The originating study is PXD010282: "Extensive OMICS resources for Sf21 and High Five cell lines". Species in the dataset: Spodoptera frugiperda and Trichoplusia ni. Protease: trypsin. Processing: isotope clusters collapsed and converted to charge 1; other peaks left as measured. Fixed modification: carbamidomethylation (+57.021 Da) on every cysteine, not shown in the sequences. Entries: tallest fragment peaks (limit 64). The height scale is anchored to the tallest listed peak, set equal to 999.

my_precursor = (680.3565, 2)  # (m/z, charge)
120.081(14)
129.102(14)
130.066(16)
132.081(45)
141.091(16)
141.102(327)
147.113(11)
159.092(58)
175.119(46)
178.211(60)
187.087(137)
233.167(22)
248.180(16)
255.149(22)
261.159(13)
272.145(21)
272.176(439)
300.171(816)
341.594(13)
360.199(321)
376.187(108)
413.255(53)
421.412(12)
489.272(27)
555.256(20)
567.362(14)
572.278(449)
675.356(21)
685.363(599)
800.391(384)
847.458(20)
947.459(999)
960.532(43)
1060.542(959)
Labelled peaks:
- y9, 947.459
- y10, 1060.542
- b2, 300.171
- y7, 685.363
- y6, 572.278
- a2, 272.176
- y8, 800.391
- y4, 360.199
- int(IFD), 376.187
- Imm-W, 159.092
- b3, 413.255
- y1, 175.119
- int(IFDL), 489.272
- int(IF-CO), 233.167
- b5, 675.356
- y6-NH3, 555.256
- Imm-F, 120.081
- int(IF), 261.159
Hits:
1. LWIFDLPDGGAR 99%
Mods: none; Elemental formula: C64H94N16O17; Error: +0.1 ppm; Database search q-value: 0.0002; Species: Trichoplusia ni